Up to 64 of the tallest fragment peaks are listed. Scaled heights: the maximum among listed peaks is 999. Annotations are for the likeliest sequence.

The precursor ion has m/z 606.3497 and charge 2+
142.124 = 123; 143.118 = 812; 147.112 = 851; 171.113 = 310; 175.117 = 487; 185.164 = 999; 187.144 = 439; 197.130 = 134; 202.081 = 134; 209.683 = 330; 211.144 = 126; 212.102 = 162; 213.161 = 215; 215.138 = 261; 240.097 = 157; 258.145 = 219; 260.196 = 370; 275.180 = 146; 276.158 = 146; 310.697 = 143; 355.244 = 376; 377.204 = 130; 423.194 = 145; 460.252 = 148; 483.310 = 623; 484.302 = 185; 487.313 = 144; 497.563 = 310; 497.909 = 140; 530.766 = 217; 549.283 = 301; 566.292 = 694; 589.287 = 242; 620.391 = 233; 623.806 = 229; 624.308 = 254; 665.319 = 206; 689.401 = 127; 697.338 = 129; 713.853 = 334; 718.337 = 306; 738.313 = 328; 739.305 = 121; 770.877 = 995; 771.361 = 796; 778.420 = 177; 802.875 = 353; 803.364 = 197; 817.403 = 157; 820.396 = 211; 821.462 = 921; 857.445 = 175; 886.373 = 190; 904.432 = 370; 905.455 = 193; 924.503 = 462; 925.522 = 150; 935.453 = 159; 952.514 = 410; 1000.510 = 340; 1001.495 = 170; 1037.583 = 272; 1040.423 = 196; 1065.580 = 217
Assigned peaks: [(147.112, "y1+"), (260.196, "y2+"), (275.180, "b5++"), (310.697, "b6++"), (355.244, "b3+"), (620.391, "b6+"), (689.401, "b7-H2O+"), (821.462, "b8+"), (857.445, "y8+"), (924.503, "a9+"), (952.514, "b9+"), (1037.583, "y10-H2O+"), (1065.580, "b10+")]
ID: RVVPPASNMLK
How sure: high
PTMs: none | Molecular formula: C53H94N16O14S | Monoisotopic mass: 1210.6856 Da | Precursor mass error: -0.6 ppm | Share of listed intensity explained: 24% | Source protein: Cysteine-rich secretory protein 1 (CRISP1, P54107) | Species: Homo sapiens | Measured neutral mass: 1210.685 Da | Residues the ladder does not order: R1-V3, S7-N8

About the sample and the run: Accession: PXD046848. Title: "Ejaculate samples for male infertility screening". Species: Homo sapiens. Enzyme used for proteolysis: trypsin. Instrument = Q Exactive HF.